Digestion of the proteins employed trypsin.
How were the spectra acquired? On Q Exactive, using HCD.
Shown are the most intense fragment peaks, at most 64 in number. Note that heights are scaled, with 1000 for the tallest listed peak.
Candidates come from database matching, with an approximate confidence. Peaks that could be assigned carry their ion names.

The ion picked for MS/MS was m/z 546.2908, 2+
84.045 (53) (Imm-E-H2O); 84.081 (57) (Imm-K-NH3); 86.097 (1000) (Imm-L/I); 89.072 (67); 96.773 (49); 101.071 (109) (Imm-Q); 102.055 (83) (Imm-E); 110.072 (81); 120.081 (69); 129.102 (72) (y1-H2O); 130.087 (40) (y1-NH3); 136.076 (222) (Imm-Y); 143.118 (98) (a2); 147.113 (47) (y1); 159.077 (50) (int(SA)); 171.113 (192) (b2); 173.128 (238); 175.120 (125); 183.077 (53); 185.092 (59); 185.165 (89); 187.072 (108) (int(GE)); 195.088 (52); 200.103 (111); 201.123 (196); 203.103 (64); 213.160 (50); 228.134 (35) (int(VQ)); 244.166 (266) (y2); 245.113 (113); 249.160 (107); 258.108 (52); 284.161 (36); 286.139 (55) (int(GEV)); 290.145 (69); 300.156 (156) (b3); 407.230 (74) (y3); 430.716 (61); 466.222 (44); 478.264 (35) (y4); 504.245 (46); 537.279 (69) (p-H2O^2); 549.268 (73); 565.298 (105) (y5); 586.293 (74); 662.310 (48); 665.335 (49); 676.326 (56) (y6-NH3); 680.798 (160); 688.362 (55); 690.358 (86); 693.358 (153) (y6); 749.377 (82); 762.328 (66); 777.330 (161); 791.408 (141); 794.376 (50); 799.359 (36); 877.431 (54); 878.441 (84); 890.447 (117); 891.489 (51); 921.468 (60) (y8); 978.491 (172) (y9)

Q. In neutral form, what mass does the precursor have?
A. It is 1090.567 Da, since (m/z − 1.00728) × 2 gives that value.

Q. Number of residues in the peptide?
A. A total of 10 residues.

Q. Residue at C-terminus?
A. Residue: lysine (K).

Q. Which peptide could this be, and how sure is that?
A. LGEVQSAYPK (99%)

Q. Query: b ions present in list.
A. b2 and b3.

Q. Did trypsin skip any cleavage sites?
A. Zero missed sites.

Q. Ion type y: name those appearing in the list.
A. y1, y2, y3, y4, y5, y6, y8 and y9.